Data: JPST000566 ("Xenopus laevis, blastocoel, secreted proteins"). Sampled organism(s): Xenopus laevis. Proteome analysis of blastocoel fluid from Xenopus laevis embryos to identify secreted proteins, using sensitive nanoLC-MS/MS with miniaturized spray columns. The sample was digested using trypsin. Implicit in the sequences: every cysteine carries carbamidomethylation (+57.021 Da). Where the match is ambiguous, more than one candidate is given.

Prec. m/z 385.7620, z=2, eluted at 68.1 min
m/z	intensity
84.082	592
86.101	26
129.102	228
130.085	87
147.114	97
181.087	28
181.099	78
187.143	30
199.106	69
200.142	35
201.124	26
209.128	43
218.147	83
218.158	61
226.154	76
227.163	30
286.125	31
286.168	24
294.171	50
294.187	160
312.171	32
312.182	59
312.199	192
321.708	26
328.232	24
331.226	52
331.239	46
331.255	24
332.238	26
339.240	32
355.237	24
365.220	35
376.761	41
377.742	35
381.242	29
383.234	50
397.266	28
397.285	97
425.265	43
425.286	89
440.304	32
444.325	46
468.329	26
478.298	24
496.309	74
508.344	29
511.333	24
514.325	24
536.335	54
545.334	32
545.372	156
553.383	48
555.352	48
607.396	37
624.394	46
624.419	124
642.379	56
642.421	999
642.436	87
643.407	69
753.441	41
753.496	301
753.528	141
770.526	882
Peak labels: y1 = 147.114; y2 = 218.147; y3 = 331.239; y4 = 444.325; y5 = 545.372; y6 = 642.421; y6++ = 321.708; b2 = 226.154; b4 = 440.304; b5 = 553.383; b6 = 624.419; y1-H2O = 129.102; y1-NH3 = 130.085; y2-H2O = 200.142; y2-NH3 = 201.124; b2-NH3 = 209.128; b5-NH3 = 536.335; b6-NH3 = 607.396; precursor-H2O++ = 376.761; precursor = 770.526; internal PTL-H2O = 294.187; internal PTL = 312.199; internal TLI = 328.232; internal PTLI = 425.286; K-NH3 immonium = 84.082
Leading candidate: KPTLIAK
Assignment confidence: almost certain, 99%
PTMs: none | Calculated mass: 769.5062 Da | Mass error: +4.2 ppm | Intensity explained: 68% | Cleavages seen: 6 of 6 | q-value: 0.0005